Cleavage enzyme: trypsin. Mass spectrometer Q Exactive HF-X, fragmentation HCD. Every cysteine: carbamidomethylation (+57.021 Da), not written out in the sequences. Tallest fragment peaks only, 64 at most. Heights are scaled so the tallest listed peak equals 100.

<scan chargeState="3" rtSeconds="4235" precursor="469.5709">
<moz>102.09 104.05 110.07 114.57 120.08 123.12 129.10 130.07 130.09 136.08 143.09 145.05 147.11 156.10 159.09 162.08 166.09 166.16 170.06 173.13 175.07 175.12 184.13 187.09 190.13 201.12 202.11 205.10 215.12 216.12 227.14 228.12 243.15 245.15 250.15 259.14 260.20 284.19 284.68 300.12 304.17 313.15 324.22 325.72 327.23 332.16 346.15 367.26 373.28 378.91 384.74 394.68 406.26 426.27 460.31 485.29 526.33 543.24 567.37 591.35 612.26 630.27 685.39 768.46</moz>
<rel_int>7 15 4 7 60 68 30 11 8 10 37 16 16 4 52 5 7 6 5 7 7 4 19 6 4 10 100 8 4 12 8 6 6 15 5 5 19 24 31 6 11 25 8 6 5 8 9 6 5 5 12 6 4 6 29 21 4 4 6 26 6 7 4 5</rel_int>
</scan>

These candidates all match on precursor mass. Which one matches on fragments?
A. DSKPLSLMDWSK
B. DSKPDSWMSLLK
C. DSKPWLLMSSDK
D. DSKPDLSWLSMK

Which one? B, DSKPDSWMSLLK. Compare the matched b and y ions: 2 for A, 8 for B, 2 for C and 3 for D.

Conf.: 0.99
Explained peaks:
* 104.05 = immonium M
* 129.10 = y1-18
* 130.09 = y1-17
* 147.11 = y1
* 159.09 = immonium W
* 166.09 = b3^2+
* 175.07 = a2
* 260.20 = y2
* 300.12 = internal-PDS
* 313.15 = b3-18
* 332.16 = internal-MSL
* 373.28 = y3
* 460.31 = y4
* 543.24 = b5
* 591.35 = y5
* 612.26 = b6-18
* 630.27 = b6